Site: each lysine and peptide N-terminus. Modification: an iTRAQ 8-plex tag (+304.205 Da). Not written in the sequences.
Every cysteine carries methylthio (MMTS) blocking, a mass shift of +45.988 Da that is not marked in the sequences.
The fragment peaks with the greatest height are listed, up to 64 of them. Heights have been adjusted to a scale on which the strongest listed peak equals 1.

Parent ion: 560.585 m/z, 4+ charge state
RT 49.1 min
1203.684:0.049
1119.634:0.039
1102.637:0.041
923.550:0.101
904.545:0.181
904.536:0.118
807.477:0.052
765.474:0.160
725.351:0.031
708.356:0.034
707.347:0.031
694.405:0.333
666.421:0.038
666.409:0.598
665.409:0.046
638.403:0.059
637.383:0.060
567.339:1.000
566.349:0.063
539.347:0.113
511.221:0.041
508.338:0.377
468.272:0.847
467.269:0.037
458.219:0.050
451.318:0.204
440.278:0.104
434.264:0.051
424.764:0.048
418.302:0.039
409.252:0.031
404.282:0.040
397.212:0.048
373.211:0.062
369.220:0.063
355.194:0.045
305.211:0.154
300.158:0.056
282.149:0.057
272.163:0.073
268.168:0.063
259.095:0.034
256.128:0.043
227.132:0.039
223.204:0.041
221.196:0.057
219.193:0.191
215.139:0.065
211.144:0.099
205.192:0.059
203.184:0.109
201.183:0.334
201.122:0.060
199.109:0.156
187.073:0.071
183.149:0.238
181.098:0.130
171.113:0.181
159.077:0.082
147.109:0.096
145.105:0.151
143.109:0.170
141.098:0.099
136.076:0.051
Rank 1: YVVVTGITPTPLGEGK, 0.99
PTMs: only the fixed ones; Elemental formula: C89[13C]14H171N23[15N]2O29; Explained intensity: 64%; Backbone bonds with an ion: 13 of 15; Source protein: C-1-tetrahydrofolate synthase, cytoplasmic (MTHFD1, P11586); Organism: Homo sapiens; Stretches of unproven order: T5-G6, P9-T10
Explained peaks: {"y1": 451.318, "y2": 508.338, "y3": 637.383, "y4": 694.405, "y5": 807.477, "y6": 904.545, "y8": 1102.637, "y9": 1203.684, "b1": 468.272, "b2": 567.339, "b3": 666.409, "b4": 765.474, "b6": 923.550, "a1": 440.278, "a2": 539.347, "int TG": 159.077, "int GI": 171.113, "int PL-CO": 183.149, "int GE": 187.073, "int VT": 201.122, "int PL": 211.144, "int IT": 215.139, "imm(Y)": 136.076, "intact tag": 305.211}

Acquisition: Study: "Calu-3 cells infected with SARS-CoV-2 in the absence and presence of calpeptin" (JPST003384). Taxon: Homo sapiens. Sample conditions: strain: Calu-3; material: cells. Digest: trypsin. Measurements were performed with TripleTOF 5600 as the instrument.